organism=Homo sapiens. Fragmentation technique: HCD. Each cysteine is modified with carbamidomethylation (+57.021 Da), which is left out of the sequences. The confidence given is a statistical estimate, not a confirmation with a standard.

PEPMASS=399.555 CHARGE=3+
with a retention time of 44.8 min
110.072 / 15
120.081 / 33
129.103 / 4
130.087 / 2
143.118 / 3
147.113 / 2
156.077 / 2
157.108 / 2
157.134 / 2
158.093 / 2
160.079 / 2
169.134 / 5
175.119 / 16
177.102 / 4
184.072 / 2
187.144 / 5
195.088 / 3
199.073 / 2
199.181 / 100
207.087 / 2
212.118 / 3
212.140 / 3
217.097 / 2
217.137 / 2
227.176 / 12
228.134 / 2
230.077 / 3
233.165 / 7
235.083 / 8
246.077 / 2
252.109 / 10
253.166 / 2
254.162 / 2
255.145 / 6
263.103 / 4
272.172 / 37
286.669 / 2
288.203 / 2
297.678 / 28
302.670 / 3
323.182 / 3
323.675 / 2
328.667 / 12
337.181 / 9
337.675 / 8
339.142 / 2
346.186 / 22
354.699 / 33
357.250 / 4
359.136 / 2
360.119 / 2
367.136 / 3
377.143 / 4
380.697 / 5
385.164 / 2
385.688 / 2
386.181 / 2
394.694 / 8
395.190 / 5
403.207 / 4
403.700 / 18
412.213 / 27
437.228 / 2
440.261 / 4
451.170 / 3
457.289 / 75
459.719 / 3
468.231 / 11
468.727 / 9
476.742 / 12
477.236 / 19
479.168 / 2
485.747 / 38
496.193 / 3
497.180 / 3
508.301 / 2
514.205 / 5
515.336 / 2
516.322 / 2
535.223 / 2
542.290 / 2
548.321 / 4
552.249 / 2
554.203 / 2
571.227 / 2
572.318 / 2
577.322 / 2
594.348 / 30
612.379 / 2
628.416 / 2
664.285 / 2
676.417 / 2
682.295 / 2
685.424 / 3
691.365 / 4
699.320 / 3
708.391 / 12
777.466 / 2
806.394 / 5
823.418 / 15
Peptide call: LIFN[+0.9840]NHGKPR
Posterior probability: 0.99
Elemental formula: C54H85N17O14
Share of listed intensity explained: 73%
Bonds covered: 8 of 9
Organism: Homo sapiens
Fragment matches: a2+ (199.181); y4+ (457.289); y8++ (485.747); y2+ (272.172); imm(F) (120.081); y6++ (354.699); y5+ (594.348); y5++ (297.678); y7++ (412.213); y6-NH3++ (346.186); y8-NH3++ (477.236); y7-NH3++ (403.700); y1+ (175.119); imm(H) (110.072); y7+ (823.418); b2+ (227.176); y6+ (708.391); int NH (252.109); y2-NH3+ (255.145); int FN[+0.9840]NH (514.205); y7-NH3+ (806.394); y6-NH3+ (691.365); int FN[+0.9840] (263.103); y4-NH3+ (440.261); int FN[+0.9840]N (377.143); int HG (195.088); int N[+0.9840]NH (367.136); int HGK (323.182); int N[+0.9840]N (230.077); y9++ (542.290); y1-NH3+ (158.093); y1-H2O+ (157.108); y2-H2O+ (254.162); int NHGK (437.228); y5-NH3+ (577.322)